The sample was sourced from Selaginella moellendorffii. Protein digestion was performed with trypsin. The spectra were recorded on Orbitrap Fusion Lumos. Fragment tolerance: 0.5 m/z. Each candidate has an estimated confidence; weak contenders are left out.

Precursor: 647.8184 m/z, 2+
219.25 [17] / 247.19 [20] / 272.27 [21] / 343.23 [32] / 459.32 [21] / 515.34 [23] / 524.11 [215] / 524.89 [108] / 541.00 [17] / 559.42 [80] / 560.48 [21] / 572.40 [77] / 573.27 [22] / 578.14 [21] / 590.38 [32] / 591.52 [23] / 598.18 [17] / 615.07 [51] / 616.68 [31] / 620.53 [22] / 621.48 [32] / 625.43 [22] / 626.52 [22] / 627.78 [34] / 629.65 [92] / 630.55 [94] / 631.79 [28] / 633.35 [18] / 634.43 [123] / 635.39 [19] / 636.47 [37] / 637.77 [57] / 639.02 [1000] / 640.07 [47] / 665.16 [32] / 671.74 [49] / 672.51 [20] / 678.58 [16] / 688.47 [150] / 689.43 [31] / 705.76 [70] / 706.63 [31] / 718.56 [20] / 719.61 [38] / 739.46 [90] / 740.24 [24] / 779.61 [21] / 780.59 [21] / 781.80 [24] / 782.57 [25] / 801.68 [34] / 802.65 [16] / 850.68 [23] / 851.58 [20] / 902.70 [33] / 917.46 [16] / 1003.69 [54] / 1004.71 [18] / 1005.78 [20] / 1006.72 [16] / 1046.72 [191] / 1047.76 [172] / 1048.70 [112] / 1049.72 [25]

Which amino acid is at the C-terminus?
Residue: arginine (R).

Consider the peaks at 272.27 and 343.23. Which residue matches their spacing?
The interval measures 70.96 and matches alanine (A), residue mass 71.04.

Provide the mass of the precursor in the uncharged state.
1293.622 Da, where the mass equals 2 times (m/z − 1.00728).

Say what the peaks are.
272.27,y2 +PR
343.23,y3 +A
559.42,y5 +SE
688.47,y6 +E
801.68,y7 +I
902.70,y8 +T
1003.69,y9 +T
590.38,b5-NH3
718.56,b6-H2O
639.02,parent-H2O++
560.48,y5 iso1
689.43,y6 iso1
802.65,y7 iso1
1004.71,y9 iso1

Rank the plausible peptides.
QYTTIESEAPR
Probability: 99%

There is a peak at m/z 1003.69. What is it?
m/z 1003.69 is assigned as y9, that is, the last 9 residues (TTIESEAPR), charge 1+.

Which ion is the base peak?
The ion observed at m/z 639.02 is parent-H2O++. It represents the whole peptide after loss of water.

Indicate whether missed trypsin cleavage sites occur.
Missed sites: 0.